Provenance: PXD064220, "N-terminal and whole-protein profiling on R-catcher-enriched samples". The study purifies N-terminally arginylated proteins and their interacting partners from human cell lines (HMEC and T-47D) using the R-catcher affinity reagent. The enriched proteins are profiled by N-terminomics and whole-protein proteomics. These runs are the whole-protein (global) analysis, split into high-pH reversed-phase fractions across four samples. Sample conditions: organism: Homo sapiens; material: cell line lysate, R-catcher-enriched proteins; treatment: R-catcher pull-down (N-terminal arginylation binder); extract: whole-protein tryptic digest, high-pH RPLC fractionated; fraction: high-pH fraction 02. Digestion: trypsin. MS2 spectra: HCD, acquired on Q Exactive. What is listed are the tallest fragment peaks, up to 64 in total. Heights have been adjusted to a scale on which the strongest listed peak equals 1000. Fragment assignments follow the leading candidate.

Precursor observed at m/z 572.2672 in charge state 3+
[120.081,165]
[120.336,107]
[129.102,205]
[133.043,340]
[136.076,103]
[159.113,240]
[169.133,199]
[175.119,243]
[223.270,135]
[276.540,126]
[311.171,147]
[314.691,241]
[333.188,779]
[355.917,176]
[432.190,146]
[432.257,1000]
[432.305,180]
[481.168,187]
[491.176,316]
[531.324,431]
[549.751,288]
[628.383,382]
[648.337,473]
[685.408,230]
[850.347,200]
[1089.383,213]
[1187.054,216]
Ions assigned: 175.119 -> y1 +R, 333.188 -> y3 +GT, 432.257 -> y4 +V, 531.324 -> y5 +V, 628.383 -> y6 +P, 314.691 -> y6++, 685.408 -> y7 +G, 311.171 -> b3 +PNV, 133.043 -> imm C(cam)
Sequence: PNVIC(cam)DGC(cam)NGPVVGTR
Estimated confidence: fairly high, 90%
Intensity explained: 51% | Observed mass: 1713.780 Da | Cleavage: one end was not made by the enzyme